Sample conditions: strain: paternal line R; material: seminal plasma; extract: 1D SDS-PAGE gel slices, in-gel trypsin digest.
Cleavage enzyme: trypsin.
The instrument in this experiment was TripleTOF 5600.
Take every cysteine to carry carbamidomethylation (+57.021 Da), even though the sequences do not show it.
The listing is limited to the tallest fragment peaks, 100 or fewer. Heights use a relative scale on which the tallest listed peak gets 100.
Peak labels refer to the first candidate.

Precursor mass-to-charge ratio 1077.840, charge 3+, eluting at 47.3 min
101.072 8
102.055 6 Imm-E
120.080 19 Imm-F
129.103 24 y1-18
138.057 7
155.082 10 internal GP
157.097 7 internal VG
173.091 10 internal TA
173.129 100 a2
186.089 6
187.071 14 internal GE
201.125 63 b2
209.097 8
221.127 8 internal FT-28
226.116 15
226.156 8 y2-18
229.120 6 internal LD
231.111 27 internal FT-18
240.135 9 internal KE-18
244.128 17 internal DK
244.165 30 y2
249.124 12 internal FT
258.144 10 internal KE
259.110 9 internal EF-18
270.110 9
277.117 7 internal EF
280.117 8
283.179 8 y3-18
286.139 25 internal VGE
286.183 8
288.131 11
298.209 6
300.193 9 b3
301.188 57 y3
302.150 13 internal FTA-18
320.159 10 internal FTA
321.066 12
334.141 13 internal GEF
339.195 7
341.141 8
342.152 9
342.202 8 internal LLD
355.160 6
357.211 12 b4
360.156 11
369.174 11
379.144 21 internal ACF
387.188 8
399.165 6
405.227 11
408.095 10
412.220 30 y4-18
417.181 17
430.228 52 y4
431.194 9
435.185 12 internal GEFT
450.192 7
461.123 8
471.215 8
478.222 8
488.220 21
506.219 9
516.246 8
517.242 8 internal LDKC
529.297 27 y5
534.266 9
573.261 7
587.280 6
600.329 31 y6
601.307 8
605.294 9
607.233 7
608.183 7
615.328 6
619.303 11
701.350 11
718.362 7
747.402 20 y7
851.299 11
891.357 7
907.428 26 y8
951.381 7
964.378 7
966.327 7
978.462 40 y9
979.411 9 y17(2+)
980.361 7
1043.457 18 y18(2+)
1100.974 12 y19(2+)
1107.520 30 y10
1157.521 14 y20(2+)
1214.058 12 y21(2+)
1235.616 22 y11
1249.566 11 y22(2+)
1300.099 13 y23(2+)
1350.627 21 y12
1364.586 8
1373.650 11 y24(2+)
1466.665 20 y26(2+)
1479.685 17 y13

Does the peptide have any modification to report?
The answer is no.

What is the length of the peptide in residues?
Length: 29 residues.

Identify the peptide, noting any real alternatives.
TVVGEFTALLDKCCSAEDKEACFAVEGPK (confidence 0.99)

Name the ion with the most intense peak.
m/z 173.129 = a2; the first 2 residues (TV), charge 1+, minus CO.

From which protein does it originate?
Albumin (ALB, P49065), residues 570 to 598.

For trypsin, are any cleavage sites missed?
The chain stayed uncut after K12 and K19, which makes 2.